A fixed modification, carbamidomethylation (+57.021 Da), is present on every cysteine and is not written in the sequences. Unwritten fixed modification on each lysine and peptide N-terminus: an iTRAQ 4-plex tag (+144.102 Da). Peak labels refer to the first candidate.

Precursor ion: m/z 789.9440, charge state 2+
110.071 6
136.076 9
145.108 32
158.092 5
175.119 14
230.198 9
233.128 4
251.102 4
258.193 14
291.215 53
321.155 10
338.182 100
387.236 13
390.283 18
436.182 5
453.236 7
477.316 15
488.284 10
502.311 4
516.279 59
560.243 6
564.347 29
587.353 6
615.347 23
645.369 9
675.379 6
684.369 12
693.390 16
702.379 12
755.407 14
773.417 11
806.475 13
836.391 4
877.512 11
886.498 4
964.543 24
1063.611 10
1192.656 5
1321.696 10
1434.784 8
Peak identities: y1 +K (291.215), y2 +V (390.283), y3 +S (477.316), y4 +S (564.347), y5 +E (693.390), y6 +L (806.475), y7 +A (877.512), y8 +S (964.543), y9 +V (1063.611), y10 +E (1192.656), y11 +E (1321.696), b1 +I (258.193), b2 +E (387.236), b3 +E (516.279), b4 +V (615.347), b5 +S (702.379), b6 +A (773.417), b7 +L (886.498), y5-H2O (675.379), b5-H2O (684.369), b6-H2O (755.407), a1 (230.198), a3 (488.284), a4 (587.353), whole tag (145.108)
Potential peptides:
1) IEEVSALESSVK	99%
Elemental formula: C63[13C]6H119N15[15N]2O24 | Share of listed intensity explained: 69% | Precursor neutral mass: 1577.873 Da | Stretches of unproven order: none

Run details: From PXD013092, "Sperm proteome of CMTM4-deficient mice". The sample was sourced from Mus musculus. Sample details: material: sperm; itraq mix: Cmtm4 knockout and wild type. For digestion, trypsin was used. Tandem mass spectra were obtained on Q Exactive.